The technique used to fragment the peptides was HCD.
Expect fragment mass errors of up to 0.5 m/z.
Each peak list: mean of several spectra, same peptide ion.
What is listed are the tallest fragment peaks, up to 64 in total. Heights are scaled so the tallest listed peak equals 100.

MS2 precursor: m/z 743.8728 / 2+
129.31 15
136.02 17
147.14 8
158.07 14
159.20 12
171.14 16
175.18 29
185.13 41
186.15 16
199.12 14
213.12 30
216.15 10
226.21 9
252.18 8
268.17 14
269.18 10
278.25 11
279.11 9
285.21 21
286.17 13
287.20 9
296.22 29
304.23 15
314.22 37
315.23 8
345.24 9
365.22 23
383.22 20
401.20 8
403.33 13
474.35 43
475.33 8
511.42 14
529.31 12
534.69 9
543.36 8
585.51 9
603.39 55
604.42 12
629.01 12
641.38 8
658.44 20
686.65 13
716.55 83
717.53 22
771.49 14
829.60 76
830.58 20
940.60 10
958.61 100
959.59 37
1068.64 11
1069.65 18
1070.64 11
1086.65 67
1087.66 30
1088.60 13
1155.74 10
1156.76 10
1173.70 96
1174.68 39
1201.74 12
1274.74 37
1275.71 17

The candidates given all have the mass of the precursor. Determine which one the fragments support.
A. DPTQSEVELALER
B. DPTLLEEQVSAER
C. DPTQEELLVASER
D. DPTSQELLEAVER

D

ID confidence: confident
Interpreted peaks: 175.18 y1; 185.13 a2; 213.12 b2; 296.22 b3-H2O; 304.23 y2; 314.22 b3; 383.22 b4-H2O; 401.20 b4; 403.33 y3; 474.35 y4; 475.33 y4 isotope; 529.31 b5; 603.39 y5; 604.42 y5 isotope; 641.38 b6-NH3; 658.44 b6; 686.65 y12 2+; 716.55 y6; 717.53 y6 isotope; 771.49 b7; 829.60 y7; 830.58 y7 isotope; 940.60 y8-H2O; 958.61 y8; 959.59 y8 isotope; 1068.64 y9-H2O; 1069.65 y9-NH3; 1070.64 y9-NH3 isotope; 1086.65 y9; 1087.66 y9 isotope; 1173.70 y10; 1174.68 y10 isotope; 1274.74 y11; 1275.71 y11 isotope